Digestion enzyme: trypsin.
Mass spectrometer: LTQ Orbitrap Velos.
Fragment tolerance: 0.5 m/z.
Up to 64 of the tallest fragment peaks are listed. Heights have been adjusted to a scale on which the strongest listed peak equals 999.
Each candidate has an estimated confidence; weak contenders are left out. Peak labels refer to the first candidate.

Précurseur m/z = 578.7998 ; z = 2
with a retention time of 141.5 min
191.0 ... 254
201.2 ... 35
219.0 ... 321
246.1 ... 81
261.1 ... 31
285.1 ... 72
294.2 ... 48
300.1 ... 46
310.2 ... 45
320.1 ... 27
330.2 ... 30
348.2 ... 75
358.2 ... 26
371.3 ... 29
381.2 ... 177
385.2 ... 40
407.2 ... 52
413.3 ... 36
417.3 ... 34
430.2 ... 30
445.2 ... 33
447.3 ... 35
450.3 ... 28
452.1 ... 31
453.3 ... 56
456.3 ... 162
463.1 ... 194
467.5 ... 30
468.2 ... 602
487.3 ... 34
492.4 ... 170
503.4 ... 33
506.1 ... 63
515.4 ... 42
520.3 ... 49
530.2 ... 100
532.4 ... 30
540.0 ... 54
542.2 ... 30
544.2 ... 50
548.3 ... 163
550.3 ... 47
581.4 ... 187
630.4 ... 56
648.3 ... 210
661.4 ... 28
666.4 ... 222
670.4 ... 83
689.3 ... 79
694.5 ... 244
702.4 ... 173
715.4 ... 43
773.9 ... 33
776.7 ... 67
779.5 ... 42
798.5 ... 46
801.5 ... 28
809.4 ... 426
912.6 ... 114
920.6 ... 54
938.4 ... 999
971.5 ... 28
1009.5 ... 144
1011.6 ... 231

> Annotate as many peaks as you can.
mz,ion
191.0,a2
201.2,b2-18
219.0,b2
294.2,y2
320.1,a3
330.2,b3-18
348.2,b3
381.2,y3
445.2,b4-18
450.3,y4-18
463.1,b4
468.2,y4
581.4,y5
661.4,a6
689.3,b6
694.5,y6
809.4,y7
938.4,y8
1009.5,y9

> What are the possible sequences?
FAEDIISSFK
Probability correct: 99%
Alternatives: n/a

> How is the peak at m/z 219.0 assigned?
m/z 219.0 is labelled b2, which refers to the first 2 residues (FA), charge 1+.

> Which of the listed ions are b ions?
b2, b3, b4 and b6.

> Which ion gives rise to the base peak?
Peak at m/z 938.4, assigned y8: the last 8 residues (EDIISSFK), charge 1+.